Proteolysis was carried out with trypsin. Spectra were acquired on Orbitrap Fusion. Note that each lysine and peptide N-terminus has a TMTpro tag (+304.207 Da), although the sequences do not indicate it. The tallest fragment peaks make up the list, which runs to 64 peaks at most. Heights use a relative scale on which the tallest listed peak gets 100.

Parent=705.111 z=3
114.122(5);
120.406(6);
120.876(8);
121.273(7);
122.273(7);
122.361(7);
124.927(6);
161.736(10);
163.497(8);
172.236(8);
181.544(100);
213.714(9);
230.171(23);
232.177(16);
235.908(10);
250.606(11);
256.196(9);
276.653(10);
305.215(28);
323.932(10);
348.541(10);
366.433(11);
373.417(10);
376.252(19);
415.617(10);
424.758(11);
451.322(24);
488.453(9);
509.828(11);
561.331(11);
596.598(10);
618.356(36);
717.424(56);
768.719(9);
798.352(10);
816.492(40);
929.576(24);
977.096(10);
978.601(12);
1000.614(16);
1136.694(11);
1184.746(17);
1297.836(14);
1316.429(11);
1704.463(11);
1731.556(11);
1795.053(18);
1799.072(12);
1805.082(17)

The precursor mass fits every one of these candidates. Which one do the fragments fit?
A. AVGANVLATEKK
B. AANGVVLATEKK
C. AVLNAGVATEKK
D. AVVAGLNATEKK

Option B. The matched b and y ions number 8 for A, 10 for B, 5 for C and 5 for D.

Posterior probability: 0.99
Annotated peaks:
305.215	tag ion
376.252	b1
451.322	y1
561.331	b3
618.356	b4
717.424	b5
816.492	b6
929.576	b7
1000.614	b8
1184.746	y5
1297.836	y6